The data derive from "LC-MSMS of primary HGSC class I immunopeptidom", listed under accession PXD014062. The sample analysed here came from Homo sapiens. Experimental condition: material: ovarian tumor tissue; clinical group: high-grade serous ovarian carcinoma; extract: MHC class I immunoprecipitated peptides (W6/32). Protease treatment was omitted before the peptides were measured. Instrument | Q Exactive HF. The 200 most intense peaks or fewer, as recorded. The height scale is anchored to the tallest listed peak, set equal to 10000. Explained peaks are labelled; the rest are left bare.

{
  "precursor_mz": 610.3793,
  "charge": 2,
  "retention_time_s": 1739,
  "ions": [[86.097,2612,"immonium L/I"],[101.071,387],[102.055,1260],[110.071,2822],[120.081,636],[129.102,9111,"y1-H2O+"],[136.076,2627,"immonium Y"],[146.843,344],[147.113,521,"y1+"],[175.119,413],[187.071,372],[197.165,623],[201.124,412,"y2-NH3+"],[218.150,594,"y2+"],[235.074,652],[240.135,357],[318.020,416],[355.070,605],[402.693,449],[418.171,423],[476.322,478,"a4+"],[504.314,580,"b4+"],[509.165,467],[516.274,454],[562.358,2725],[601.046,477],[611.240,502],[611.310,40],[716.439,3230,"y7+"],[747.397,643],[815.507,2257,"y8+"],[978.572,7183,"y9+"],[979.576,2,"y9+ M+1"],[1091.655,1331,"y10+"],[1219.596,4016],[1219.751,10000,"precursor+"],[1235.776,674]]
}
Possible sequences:
1) KLYVGSRVVAK | 0.99
Modified residues: none; Backbone bonds with an ion: 6 of 10; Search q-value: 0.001; Observed mass: 1218.744 Da; Order not shown by the fragments: G5-V9